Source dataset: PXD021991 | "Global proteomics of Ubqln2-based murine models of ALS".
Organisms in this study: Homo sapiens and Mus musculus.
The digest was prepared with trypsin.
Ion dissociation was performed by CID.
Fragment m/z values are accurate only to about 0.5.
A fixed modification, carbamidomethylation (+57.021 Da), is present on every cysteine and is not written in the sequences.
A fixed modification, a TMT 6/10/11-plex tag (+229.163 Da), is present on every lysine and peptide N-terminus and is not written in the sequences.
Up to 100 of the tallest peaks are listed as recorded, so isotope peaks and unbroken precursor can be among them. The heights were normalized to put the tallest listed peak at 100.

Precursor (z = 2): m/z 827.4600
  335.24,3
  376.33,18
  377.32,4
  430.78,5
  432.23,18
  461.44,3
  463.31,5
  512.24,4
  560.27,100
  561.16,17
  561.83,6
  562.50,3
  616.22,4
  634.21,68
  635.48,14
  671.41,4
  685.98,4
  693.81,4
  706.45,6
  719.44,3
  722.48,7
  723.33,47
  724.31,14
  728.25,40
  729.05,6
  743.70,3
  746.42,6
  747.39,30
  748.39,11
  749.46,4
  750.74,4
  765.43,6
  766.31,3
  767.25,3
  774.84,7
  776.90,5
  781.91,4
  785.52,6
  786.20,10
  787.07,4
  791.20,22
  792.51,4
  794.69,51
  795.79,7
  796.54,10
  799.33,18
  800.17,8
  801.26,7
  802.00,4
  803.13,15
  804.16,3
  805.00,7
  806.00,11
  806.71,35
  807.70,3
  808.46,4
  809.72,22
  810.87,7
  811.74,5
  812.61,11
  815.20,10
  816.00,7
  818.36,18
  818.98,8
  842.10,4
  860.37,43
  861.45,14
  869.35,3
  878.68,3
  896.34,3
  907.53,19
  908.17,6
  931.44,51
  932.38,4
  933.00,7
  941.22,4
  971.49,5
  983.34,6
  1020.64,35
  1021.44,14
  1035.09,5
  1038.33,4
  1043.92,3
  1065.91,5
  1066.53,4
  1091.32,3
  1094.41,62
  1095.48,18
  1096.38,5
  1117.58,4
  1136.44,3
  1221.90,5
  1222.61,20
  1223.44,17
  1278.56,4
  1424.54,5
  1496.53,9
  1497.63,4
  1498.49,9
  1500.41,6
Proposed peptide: SDSDLIAYPSK
Match confidence: confident, 99%
Mods: only the fixed ones; Chemical formula: C68[13C]8H122N14[15N]2O24; Theoretical neutral mass: 1652.9027 Da; Explained intensity: 54%; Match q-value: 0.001; From protein: Ankyrin repeat and sterile alpha motif domain-containing protein 1B (Anks1b, Q8BIZ1); Location: 738-748; Taxon: Mus musculus
Annotation: y1 (376.33) | y1 isotope (377.32) | b2 (432.23) | y2 (463.31) | y3 (560.27) | y3 isotope (561.16) | b4-H2O (616.22) | b4 (634.21) | y4-NH3 (706.45) | y4 (723.33) | y4 isotope (724.31) | b5 (747.39) | b5 isotope (748.39) | parent-H2O++ (818.36) | b6 (860.37) | b6 isotope (861.45) | y6 (907.53) | b7 (931.44) | b7 isotope (932.38) | y7 (1020.64) | y7 isotope (1021.44) | a8 (1066.53) | b8 (1094.41) | b8 isotope (1095.48) | y8-H2O (1117.58) | y9 (1222.61) | y9 isotope (1223.44) | b10 (1278.56)